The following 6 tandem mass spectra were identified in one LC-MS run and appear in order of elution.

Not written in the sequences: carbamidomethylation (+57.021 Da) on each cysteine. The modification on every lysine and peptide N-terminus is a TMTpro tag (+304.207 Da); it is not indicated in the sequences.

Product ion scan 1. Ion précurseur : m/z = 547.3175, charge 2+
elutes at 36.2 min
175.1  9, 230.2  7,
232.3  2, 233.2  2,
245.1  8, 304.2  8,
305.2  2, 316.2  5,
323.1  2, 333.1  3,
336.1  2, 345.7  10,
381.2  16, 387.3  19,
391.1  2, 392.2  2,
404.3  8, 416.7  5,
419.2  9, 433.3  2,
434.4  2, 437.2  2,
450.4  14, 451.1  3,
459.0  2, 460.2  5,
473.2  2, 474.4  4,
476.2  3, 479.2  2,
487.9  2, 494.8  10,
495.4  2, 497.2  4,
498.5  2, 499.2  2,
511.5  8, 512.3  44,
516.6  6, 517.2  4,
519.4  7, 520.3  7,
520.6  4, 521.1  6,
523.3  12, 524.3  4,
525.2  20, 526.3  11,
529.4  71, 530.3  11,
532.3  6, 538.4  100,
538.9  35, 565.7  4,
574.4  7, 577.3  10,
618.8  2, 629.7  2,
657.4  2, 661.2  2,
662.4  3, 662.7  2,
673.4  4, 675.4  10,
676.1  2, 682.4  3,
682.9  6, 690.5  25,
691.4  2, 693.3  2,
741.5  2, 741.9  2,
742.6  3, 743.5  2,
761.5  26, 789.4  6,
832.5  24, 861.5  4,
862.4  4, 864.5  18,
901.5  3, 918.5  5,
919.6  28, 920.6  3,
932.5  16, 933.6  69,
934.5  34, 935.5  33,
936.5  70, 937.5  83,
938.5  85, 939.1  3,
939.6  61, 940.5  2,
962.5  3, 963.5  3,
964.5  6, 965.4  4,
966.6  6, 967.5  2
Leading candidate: NTGIAASR 99%
Labelled peaks: 175.1 [y1+], 245.1 [y2-NH3+], 316.2 [y3-NH3+], 333.1 [y3+], 387.3 [y4-NH3+], 404.3 [y4+], 419.2 [b1+], 517.2 [y5+], 520.3 [b2+], 538.4 [precursor-H2O++], 574.4 [y6+], 577.3 [b3+], 662.4 [a4+], 673.4 [b4-NH3+], 675.4 [y7+], 690.5 [b4+], 691.4 [b4+ M+1], 761.5 [b5+], 832.5 [b6+], 901.5 [b7-H2O+], 919.6 [b7+], 920.6 [b7+ M+1]

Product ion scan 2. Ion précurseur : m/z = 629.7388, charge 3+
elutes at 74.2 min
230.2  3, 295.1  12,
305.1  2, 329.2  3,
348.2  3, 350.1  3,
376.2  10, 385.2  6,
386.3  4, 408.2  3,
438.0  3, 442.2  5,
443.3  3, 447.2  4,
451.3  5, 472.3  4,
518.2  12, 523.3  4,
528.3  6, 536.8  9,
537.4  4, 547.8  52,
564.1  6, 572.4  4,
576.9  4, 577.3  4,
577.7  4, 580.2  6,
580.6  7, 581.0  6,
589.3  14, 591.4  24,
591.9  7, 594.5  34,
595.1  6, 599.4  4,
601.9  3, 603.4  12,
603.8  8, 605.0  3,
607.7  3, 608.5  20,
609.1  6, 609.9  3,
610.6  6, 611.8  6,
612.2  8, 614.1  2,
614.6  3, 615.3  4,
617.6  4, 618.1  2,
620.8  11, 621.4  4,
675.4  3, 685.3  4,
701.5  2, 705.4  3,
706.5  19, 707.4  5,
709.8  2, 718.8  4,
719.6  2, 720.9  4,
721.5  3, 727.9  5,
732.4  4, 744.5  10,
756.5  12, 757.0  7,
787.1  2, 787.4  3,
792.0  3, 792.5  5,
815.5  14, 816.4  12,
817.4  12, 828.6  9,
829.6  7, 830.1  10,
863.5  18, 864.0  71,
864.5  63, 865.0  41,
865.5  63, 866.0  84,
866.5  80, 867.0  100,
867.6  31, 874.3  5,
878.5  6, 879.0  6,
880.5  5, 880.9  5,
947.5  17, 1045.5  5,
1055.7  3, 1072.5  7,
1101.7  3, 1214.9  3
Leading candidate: AAALLAPIRPSAK 90%
Labelled peaks: 348.2 [a1+], 376.2 [b1+], 447.2 [b2+], 451.3 [y1+], 518.2 [b3+], 536.8 [y7++], 572.4 [y8++], 591.4 [b9++ or y3-H2O+], 603.4 [a4+], 706.5 [y4+], 707.4 [y4+ M+1], 720.9 [y11++], 744.5 [b5+], 756.5 [y12++], 815.5 [b6+], 1072.5 [y7+]

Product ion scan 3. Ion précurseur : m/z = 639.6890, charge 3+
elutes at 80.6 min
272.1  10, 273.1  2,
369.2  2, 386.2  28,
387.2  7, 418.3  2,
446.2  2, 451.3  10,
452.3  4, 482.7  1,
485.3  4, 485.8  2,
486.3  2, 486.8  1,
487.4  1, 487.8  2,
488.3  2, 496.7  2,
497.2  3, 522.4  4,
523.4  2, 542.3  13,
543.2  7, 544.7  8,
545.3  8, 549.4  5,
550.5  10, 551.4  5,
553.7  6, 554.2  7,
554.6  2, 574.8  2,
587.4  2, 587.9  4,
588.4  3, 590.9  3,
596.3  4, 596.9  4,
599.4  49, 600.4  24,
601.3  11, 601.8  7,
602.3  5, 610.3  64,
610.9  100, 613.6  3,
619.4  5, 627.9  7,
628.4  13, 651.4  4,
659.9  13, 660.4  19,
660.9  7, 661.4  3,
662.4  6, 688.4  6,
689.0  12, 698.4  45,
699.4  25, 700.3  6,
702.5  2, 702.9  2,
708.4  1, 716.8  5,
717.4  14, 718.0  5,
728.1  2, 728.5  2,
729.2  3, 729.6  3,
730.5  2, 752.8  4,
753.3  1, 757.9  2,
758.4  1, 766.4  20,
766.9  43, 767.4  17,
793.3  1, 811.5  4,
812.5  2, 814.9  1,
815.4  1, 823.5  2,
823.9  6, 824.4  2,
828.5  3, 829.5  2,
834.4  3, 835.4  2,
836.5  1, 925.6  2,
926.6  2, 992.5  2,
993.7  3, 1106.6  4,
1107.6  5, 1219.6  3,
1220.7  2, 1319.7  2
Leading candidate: LMLGDGTNIVGGVNPR 99%
Labelled peaks: 272.1 [y2+], 386.2 [y3+], 387.2 [y3+ M+1], 418.3 [b1+], 485.3 [y4+], 542.3 [y5+], 549.4 [b2+], 599.4 [y6+], 600.4 [y6+ M+1], 610.3 [b9++], 628.4 [y13++], 659.9 [b10++], 662.4 [b3+], 688.4 [b11++], 698.4 [y7+], 699.4 [y7+ M+1], 717.4 [b12++], 766.9 [b13++], 811.5 [y8+], 812.5 [y8+ M+1], 834.4 [b5+], 835.4 [b5+ M+1], 925.6 [y9+], 992.5 [b7+], 1106.6 [b8+], 1219.6 [b9+], 1220.7 [b9+ M+1]

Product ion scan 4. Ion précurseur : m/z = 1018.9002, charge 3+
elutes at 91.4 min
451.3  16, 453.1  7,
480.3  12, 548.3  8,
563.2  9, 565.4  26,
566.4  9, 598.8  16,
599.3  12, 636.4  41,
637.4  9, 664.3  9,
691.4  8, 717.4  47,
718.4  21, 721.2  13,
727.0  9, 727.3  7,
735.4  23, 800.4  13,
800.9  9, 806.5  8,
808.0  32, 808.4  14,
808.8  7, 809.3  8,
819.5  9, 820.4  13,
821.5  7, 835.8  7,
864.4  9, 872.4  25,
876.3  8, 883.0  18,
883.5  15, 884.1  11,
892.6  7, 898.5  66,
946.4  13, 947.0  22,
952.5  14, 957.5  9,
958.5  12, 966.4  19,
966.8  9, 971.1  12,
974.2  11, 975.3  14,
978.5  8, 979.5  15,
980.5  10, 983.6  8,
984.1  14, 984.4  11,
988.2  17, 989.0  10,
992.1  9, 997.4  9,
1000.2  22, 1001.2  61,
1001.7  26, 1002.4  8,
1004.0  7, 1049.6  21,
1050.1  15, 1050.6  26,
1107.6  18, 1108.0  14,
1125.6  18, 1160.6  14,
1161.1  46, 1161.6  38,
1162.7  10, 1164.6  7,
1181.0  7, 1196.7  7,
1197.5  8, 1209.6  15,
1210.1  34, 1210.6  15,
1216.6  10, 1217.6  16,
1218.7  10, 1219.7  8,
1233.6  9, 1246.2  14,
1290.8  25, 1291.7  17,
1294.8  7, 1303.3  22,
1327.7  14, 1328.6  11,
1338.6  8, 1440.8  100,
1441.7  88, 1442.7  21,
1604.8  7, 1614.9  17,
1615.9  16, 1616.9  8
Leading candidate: VAGGQPPDVAMLPQVGAIDQAVANK 99%
Labelled peaks: 451.3 [y1+], 548.3 [y2-NH3+], 565.4 [y2+], 566.4 [y2+ M+1], 636.4 [y3+], 637.4 [y3+ M+1], 717.4 [b5+], 721.2 [b12++], 735.4 [y4+], 806.5 [y5+], 808.0 [y13++], 883.0 [b15++], 947.0 [b17++], 1004.0 [b18++], 1049.6 [y7+], 1107.6 [b9-H2O+], 1125.6 [b9+], 1161.1 [b21++], 1162.7 [y8+], 1196.7 [b10+], 1210.1 [b22++], 1233.6 [y9+ or y21++], 1246.2 [b23++], 1290.8 [y10+], 1291.7 [y10+ M+1], 1327.7 [b11+], 1328.6 [b11+ M+1], 1440.8 [b12+], 1441.7 [b12+ M+1], 1614.9 [y13+], 1615.9 [y13+ M+1]

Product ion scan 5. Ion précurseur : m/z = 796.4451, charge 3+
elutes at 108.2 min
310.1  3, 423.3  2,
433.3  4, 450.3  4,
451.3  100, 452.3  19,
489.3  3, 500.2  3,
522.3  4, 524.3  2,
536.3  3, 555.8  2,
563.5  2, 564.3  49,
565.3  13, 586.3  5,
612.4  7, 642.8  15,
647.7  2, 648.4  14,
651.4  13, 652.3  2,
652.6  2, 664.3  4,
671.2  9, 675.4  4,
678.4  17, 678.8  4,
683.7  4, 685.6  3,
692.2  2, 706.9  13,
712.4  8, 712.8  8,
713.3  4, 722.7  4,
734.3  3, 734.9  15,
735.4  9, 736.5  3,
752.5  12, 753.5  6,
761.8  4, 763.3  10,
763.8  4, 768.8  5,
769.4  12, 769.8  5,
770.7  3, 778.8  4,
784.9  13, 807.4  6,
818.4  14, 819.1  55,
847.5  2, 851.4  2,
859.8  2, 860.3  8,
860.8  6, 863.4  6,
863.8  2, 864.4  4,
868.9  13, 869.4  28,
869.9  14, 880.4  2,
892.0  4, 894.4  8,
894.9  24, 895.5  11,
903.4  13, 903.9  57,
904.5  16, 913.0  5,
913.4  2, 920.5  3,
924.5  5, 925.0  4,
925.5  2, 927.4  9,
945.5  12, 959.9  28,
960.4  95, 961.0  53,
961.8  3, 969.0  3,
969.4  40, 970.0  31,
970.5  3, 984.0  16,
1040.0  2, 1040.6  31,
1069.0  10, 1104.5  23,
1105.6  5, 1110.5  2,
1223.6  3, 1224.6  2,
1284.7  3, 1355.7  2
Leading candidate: EVFDEDALAELVTSIK 90%
Labelled peaks: 451.3 [y1+], 452.3 [y1+ M+1], 564.3 [y2+], 565.3 [y2+ M+1], 651.4 [y3+], 735.4 [y4-NH3+], 736.5 [y4-NH3+ M+1], 752.5 [y4+], 753.5 [y4+ M+1], 769.4 [b11++], 818.4 [b12++], 851.4 [y5+], 869.4 [b13++], 903.4 [b14-H2O++], 924.5 [b5+], 969.4 [b15++], 1110.5 [b7+], 1223.6 [b8+], 1224.6 [b8+ M+1]

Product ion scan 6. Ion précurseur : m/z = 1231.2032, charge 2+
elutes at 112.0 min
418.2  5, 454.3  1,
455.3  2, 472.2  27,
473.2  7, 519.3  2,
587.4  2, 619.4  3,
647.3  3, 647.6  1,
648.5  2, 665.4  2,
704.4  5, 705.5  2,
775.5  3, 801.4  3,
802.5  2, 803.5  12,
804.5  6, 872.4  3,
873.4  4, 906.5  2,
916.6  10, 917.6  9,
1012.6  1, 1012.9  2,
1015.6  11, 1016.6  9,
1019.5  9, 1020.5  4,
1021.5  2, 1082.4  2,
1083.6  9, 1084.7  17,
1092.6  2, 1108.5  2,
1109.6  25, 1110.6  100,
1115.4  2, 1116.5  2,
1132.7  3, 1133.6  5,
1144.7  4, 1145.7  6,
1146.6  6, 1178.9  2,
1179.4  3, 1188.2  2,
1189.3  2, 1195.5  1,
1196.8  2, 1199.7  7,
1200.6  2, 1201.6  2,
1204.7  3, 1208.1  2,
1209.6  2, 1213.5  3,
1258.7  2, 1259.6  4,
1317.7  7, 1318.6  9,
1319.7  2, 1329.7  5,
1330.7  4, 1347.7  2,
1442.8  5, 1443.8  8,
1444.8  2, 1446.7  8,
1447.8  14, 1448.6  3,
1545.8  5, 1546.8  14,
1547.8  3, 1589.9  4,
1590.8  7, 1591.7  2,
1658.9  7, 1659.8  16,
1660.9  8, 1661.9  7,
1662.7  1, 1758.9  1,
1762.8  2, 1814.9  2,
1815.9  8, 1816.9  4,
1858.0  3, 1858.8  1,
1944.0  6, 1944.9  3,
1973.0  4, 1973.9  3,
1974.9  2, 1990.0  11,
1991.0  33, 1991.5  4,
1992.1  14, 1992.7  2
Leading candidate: LTGAGVLVENALFATLDPTVR 99%
Labelled peaks: 418.2 [b1+], 472.2 [y4+], 473.2 [y4+ M+1], 519.3 [b2+], 619.4 [a4+], 647.3 [b4+], 704.4 [b5+], 705.5 [b5+ M+1], 775.5 [a6+], 801.4 [y7+], 802.5 [y7+ M+1], 803.5 [b6+], 804.5 [b6+ M+1], 872.4 [y8+], 916.6 [b7+], 1015.6 [b8+], 1016.6 [b8+ M+1], 1019.5 [y9+], 1020.5 [y9+ M+1], 1132.7 [y10+], 1144.7 [b9+], 1258.7 [b10+], 1317.7 [y12+], 1329.7 [b11+], 1330.7 [b11+ M+1], 1442.8 [b12+], 1446.7 [y13+], 1545.8 [y14+], 1589.9 [b13+], 1658.9 [y15+], 1660.9 [b14+], 1661.9 [b14+ M+1], 1814.9 [y17+], 1858.0 [b16-NH3+], 1973.0 [b17-NH3+], 1973.9 [b17-NH3+ M+1], 1990.0 [b17+]

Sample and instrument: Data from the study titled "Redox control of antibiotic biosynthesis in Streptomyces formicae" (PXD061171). The sample was taken from Streptomyces formicae. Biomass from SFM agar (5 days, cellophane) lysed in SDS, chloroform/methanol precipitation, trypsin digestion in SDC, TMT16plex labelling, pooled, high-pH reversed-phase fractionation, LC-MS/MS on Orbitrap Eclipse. Experimental condition: material: whole-cell biomass; medium: SFM agar; time: 5 days growth. Peptides were generated by digestion with trypsin. The peptide ions were fragmented by CID; the mass spectrometer was Orbitrap Eclipse. Expect fragment mass errors of up to 0.5 m/z.